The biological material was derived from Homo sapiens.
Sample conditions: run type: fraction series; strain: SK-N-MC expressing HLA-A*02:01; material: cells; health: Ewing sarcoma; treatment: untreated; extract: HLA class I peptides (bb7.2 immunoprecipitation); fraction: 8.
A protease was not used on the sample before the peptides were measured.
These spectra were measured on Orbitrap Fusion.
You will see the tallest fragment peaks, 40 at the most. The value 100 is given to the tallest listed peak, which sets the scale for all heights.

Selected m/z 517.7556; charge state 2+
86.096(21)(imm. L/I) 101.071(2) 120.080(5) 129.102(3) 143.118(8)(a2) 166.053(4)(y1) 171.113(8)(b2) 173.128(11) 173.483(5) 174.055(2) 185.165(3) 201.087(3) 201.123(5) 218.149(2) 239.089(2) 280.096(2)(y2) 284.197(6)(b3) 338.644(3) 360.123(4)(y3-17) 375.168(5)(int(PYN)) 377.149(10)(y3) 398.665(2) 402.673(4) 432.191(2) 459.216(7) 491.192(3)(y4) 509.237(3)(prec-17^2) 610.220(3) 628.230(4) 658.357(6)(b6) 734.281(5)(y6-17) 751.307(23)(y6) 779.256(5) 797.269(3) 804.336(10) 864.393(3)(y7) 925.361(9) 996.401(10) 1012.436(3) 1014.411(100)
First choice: AVLPYNPNM(+15.99) - 99%
Modified residues: oxidation on M9
Chemical formula: C46H71N11O14S
Theoretical neutral mass: 1033.4903 Da
Explained intensity: 35%
Cleavages seen: 6 of 8
Organism: Homo sapiens
Order not fixed by the main ion series: A1-V2, P4-Y5